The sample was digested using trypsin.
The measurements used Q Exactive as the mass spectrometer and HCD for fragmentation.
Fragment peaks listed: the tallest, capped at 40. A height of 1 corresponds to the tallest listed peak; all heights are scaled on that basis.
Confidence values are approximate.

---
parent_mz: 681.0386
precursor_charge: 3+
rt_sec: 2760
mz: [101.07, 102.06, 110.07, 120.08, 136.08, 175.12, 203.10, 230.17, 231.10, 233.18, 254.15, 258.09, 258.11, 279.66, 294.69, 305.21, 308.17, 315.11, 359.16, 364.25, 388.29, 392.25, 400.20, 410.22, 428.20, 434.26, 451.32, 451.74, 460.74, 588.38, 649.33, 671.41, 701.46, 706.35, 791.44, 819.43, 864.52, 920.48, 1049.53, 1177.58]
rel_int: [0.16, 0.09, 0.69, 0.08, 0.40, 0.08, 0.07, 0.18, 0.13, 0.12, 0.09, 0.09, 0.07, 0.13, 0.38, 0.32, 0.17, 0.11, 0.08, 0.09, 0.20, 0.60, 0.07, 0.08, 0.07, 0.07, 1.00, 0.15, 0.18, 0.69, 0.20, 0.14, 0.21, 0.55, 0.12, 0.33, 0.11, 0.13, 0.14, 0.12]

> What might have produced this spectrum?
(tmtpro)-SPC(cam)GLTEQYLHK(tmtpro) (firm, 99%)

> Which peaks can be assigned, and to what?
y1 at 451.32; y2 at 588.38; H immonium at 110.07; b1 at 392.25; b4 at 706.35; Y immonium at 136.08; y2(2+) at 294.69; b5 at 819.43; intact tag at 305.21; y3 at 701.46; b3 at 649.33; Q immonium at 101.07; b7 at 1049.53; int. TE at 231.10; b6 at 920.48; b8 at 1177.58; a5 at 791.44; y4 at 864.52; int. PC(cam)G at 315.11; int. PC(cam) at 258.09; a1 at 364.25; E immonium at 102.06; int. TEQ at 359.16; int. PC(cam)GL at 428.20; int. TE-CO at 203.10; int. EQ at 258.11

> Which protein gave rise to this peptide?
Microtubule-associated protein 1A (MAP1A, P78559), residues 1172 to 1183.